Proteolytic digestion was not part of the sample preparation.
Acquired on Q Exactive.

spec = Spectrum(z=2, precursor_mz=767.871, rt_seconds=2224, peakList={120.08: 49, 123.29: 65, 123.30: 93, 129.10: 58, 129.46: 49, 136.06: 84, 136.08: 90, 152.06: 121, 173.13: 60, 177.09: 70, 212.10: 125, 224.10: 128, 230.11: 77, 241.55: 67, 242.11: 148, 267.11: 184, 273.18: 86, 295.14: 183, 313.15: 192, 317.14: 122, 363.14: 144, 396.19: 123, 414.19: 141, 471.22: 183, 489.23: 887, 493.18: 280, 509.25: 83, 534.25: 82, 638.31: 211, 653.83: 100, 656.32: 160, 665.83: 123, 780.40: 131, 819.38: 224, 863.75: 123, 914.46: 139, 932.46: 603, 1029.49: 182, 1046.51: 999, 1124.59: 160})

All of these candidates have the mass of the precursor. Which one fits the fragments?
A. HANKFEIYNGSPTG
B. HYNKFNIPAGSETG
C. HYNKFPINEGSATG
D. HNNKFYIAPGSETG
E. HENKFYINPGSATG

HENKFYINPGSATG, option E. Looking at matched b and y ions, we get 1 for A, 1 for B, 1 for C, 1 for D and 8 for E.

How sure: 99%
What each peak is: 120.08 imm(F), 136.08 imm(Y), 177.09 y2, 212.10 int. NP, 224.10 int. PGS-H2O, 230.11 y3-H2O, 242.11 int. PGS, 267.11 b2, 313.15 int. PGSA, 317.14 y4-H2O, 363.14 b3-H2O, 414.19 int. PGSAT, 471.22 y6-H2O, 489.23 y6, 509.25 b4, 638.31 b5-H2O, 656.32 b5, 819.38 b6, 914.46 b7-H2O, 932.46 b7, 1046.51 b8